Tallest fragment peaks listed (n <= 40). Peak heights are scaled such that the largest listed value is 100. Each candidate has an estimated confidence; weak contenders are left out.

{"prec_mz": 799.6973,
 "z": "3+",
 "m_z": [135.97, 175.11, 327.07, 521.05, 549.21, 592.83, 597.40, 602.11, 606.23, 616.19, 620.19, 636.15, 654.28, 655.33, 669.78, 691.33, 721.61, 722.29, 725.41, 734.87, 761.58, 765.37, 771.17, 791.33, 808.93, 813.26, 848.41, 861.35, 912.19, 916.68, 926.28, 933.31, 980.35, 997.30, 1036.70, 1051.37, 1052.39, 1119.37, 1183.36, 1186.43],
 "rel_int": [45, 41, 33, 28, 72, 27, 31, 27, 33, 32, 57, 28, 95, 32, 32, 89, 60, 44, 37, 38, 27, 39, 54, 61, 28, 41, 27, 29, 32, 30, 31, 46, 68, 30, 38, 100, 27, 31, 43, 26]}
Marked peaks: 135.97 [immonium Y] | 175.11 [y_1] | 549.21 [y_4] | 620.19 [y_5] | 636.15 [b_13^2] | 654.28 [b_6] | 655.33 [b_6 M+1] | 765.37 [b_15^2] | 791.33 [b_8-NH3] | 848.41 [b_9-NH3] | 980.35 [b_10] | 997.30 [y_8] | 1051.37 [b_11] | 1052.39 [b_11 M+1] | 1183.36 [y_10]
First choice: RPDVVSPGGN(deam)AYGEEM(ox)TATC(cam)LR
Match confidence: 0.95
Runners-up: none found
Calculated mass: 2396.0737 Da
Precursor mass error: -1.5 ppm
Protein match: Phycobilisome protein (Tery_3650, Q10YG0)
Protein positions: 62-83
Observed mass: 2396.070 Da
Residues whose order the peaks leave open: R1-S6, P7-N10, M16-T17, T19-L21

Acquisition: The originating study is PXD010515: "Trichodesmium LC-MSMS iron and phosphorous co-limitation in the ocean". Derived from Trichodesmium erythraeum IMS101. The sample: strain: IMS101. The protein sample was treated with trypsin for digestion. Acquisition instrument: Orbitrap Fusion. Fragment m/z values are accurate only to about 0.5.